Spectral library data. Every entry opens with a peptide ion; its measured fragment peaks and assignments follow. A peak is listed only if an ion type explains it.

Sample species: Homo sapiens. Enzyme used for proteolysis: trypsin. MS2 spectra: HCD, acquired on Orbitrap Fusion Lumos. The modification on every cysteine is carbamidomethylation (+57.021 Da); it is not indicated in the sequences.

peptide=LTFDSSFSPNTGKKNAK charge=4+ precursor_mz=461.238
120.0807 -- 100.0 = Imm-F
129.1020 -- 66.6 = y1-18
130.0859 -- 8.3 = y1-17
147.1123 -- 24.5 = y1
187.1431 -- 18.9 = a2
207.1118 -- 14.5 = int. SF-28
215.1382 -- 17.6 = b2
221.1279 -- 20.0 = int. TF-28
235.1063 -- 15.1 = int. SF
249.1213 -- 9.6 = int. TF
263.1018 -- 8.1 = int. FD
319.8517 -- 13.2 = y9^3+
470.2690 -- 16.1 = y9-18^2+
477.2369 -- 7.2 = b4
479.2761 -- 98.6 = y9^2+
513.7892 -- 13.5 = y10-18^2+
514.2812 -- 11.7 = y10-17^2+
522.7908 -- 68.5 = y10^2+
587.3184 -- 8.0 = y11-18^2+
596.3228 -- 22.1 = y11^2+
645.4034 -- 7.2 = y6
674.3542 -- 7.8 = y13-18^2+
683.3571 -- 11.6 = y13^2+
860.4911 -- 7.8 = y8
957.5415 -- 9.4 = y9
Reliability: 0.99

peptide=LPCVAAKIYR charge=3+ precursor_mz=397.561
136.0757 -- 27.4 = Imm-Y
175.1187 -- 48.9 = y1
183.1486 -- 13.4 = a2
338.1811 -- 39.5 = y2
357.1580 -- 25.4 = int. PCV
359.8670 -- 64.7 = y9^3+
361.2203 -- 16.4 = y6^2+
410.7556 -- 12.0 = y7^2+
428.1934 -- 22.2 = int. PCVA
451.2664 -- 44.0 = y3
490.7704 -- 63.3 = y8^2+
499.2349 -- 12.6 = int. PCVAA
539.2962 -- 100.0 = y9^2+
579.3619 -- 22.3 = y4
650.3953 -- 31.7 = y5
721.4331 -- 77.4 = y6
820.5031 -- 69.3 = y7
980.5345 -- 45.5 = y8
Reliability: 0.99